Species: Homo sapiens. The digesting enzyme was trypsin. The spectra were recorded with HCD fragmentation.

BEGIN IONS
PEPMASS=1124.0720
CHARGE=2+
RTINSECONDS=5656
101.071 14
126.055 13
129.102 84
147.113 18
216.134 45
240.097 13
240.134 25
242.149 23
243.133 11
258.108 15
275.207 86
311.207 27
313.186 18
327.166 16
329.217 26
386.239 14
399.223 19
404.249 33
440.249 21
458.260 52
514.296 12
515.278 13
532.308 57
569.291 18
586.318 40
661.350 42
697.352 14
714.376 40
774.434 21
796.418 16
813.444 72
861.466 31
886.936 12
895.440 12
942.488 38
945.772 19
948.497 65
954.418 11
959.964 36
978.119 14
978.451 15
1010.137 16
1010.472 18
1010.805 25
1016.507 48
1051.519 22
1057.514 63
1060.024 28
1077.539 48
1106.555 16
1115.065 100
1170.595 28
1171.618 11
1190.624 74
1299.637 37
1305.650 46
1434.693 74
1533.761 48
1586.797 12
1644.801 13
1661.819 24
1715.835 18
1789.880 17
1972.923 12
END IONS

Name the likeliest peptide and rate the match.
SKLEQQVEDLESSLEQEKK
Estimated probability: 99%

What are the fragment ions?
y1 +K = 147.113, y2 +K = 275.207, y3 +E = 404.249, y4 +Q = 532.308, y5 +E = 661.350, y6 +L = 774.434, y7 +S = 861.466, y8 +S = 948.497, y9 +E = 1077.539, y10 +L = 1190.624, y11 +D = 1305.650, y12 +E = 1434.693, y13 +V = 1533.761, y14 +Q = 1661.819, y15 +Q = 1789.880, y15(2+) = 895.440, y16(2+) +E = 959.964, y17(2+) +L = 1016.507, b2 +SK = 216.134, b3 +L = 329.217, b4 +E = 458.260, b5 +Q = 586.318, b6 +Q = 714.376, b7 +V = 813.444, b8 +E = 942.488, b9 +D = 1057.514, b10 +L = 1170.595, b11 +E = 1299.637, b14 +SSL = 1586.797, b15 +E = 1715.835, b17 +QE = 1972.923, y1-18 = 129.102, y3-18 = 386.239, y4-18 = 514.296, y4-17 = 515.278, y14-17 = 1644.801, y15-17(2+) = 886.936, b3-18 = 311.207, b4-18 = 440.249, b5-17 = 569.291, b6-17 = 697.352, b7-17 = 796.418, b17-17(2+) = 978.451, prec-18(2+) = 1115.065, internal EQ-18 = 240.097, internal LE = 243.133, internal EQ = 258.108, Imm-Q = 101.071

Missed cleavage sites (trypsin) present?
Cleavage did not occur after K2 and K18; the total is 2.

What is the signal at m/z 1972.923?
It is b17 at m/z 1972.923: the first 17 residues (SKLEQQVEDLESSLEQE), charge 1+.

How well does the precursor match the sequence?
Calculated m/z 1124.0712 implies an error of +0.7 ppm.